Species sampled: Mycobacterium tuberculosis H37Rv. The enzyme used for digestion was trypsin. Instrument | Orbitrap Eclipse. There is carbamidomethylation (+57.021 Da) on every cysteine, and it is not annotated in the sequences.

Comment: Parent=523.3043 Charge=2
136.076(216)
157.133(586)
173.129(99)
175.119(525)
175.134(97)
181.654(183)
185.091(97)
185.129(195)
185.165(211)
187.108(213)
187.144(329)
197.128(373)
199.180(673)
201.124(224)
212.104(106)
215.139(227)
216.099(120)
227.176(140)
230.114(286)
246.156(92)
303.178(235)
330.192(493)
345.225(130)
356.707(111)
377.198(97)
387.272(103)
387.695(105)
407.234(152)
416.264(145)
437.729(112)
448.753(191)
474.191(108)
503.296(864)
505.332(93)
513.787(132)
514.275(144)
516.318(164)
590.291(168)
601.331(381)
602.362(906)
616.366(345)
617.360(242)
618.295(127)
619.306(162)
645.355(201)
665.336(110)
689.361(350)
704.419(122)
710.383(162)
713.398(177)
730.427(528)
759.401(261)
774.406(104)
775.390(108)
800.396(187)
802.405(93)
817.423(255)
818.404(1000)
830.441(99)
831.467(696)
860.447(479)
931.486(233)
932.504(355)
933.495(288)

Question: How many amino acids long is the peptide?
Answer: Length: 10 residues.

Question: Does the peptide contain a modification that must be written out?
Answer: No modification to report.

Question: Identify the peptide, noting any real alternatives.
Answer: {"LTTQVSLAGR": "very high, 99%"}

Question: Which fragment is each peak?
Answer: 175.119 y1+ | 187.144 a2+ | 197.128 b2-H2O+ | 215.139 b2+ | 303.178 y3+ | 356.707 y7-H2O++ | 407.234 y8-H2O++ | 416.264 y4+ | 503.296 y5+ | 602.362 y6+ | 713.398 y7-NH3+ | 730.427 y7+ | 831.467 y8+ | 932.504 y9+
Probably co-isolated: ALTNEEIVR, 2+, precursor 522.79. Ions: 185.129 b2+ | 387.272 y3+ | 516.318 y4+ | 645.355 y5+ | 759.401 y6+ | 860.447 y7+